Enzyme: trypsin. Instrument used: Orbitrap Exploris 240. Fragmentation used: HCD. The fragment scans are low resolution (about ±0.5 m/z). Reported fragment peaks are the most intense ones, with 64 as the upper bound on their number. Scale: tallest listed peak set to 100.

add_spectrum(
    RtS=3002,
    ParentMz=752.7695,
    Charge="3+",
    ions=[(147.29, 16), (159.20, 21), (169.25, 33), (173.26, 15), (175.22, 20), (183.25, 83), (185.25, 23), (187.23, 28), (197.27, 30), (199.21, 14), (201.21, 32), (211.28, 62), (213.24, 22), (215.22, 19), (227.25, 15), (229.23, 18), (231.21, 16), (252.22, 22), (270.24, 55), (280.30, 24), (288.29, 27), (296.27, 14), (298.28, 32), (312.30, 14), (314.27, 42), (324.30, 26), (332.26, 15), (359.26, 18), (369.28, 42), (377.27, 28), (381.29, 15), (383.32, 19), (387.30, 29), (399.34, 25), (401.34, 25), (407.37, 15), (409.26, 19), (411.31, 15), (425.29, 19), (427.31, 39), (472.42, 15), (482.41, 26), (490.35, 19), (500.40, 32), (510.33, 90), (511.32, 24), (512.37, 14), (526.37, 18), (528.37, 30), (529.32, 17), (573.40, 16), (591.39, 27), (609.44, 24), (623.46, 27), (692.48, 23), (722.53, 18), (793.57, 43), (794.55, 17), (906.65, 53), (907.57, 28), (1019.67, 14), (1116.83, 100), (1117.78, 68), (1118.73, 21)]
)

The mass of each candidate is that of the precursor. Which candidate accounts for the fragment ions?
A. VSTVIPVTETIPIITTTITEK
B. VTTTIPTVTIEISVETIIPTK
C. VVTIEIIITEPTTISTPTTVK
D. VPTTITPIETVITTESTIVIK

Answer: A, VSTVIPVTETIPIITTTITEK. A count of matched b and y ions gives 15 for A, 6 for B, 3 for C and 8 for D.

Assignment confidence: 0.99
Peak labels: y1 = 147.29, a2 = 159.20, b2-18 = 169.25, b2 = 187.23, b3-18 = 270.24, b3 = 288.29, y5(2+) = 296.27, b4-18 = 369.28, y3 = 377.27, b4 = 387.30, y4-18 or a5 = 472.42, b5-18 = 482.41, y4 = 490.35, b5 = 500.40, y9(2+) = 510.33, y5-18 = 573.40, y5 = 591.39, y6 = 692.48, y7 = 793.57, y7+i = 794.55, y8 = 906.65, y8+i = 907.57, y9 = 1019.67, y10 = 1116.83, y10+i = 1117.78